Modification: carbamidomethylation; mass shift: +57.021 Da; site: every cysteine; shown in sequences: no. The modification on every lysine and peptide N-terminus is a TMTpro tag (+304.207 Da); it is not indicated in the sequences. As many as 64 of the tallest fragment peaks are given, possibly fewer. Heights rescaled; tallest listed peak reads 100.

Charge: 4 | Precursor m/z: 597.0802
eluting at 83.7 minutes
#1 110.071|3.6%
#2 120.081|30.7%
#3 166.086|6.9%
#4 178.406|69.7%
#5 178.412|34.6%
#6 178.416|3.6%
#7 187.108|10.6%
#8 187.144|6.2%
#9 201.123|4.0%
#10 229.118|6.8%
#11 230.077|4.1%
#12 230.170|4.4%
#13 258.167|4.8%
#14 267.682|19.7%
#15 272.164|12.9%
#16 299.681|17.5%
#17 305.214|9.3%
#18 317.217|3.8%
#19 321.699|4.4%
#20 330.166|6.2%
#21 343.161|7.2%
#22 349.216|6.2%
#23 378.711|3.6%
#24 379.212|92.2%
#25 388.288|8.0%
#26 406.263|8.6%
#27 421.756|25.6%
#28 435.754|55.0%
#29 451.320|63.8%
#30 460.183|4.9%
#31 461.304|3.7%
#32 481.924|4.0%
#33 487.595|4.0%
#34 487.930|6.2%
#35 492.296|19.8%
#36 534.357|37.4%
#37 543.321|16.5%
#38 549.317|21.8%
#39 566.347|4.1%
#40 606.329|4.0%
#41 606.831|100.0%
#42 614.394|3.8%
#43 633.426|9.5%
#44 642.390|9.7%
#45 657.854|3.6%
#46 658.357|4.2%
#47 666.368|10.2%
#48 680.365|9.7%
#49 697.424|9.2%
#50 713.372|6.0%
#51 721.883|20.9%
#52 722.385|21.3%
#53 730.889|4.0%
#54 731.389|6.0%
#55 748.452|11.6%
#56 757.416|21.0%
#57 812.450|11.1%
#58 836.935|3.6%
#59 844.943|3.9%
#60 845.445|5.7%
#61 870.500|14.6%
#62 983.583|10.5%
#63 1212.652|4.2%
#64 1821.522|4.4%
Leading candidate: THVDILNDFTLDVM[+15.9949]K
Conf.: secure, 99%
Other candidates: none close
Error: +0.4 ppm | Bonds covered: 14 of 14 | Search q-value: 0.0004 | Protein match: Uridine 5'-monophosphate synthase (UMPS, P11172) | Protein positions: 282-296 | Protein's organism: Homo sapiens | Observed mass: 2384.292 Da
Ion assignments:
b8++: 606.831
b4++: 379.212
y1: 451.320
b5++: 435.754
y2-CH4SO: 534.357
immonium F: 120.081
b7++: 549.317
b10-H2O++ iso1: 722.385
b4: 757.416
b10-H2O++: 721.883
b6++: 492.296
y2-CH4SO++: 267.682
y2++: 299.681
b2: 543.321
b5: 870.500
b2++: 272.164
y4-CH4SO: 748.452
y4: 812.450
b6: 983.583
b9++: 680.365
b3: 642.390
y3-CH4SO: 633.426
intact tag: 305.214
y3: 697.424
b1: 406.263
int(LND): 343.161
int(DI): 229.118
y3++: 349.216
int(TLD): 330.166
b10++ iso1: 731.389
b12++ iso1: 845.445
b3++: 321.699
b8: 1212.652
int(ND): 230.077
int(DI-CO): 201.123
b10++: 730.889
b12++: 844.943
y3-CH4SO++: 317.217
a3: 614.394
immonium H: 110.071

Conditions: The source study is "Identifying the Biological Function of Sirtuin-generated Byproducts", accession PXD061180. Organism(s): Homo sapiens. Protease used: trypsin. Setup: Orbitrap Fusion Lumos, HCD.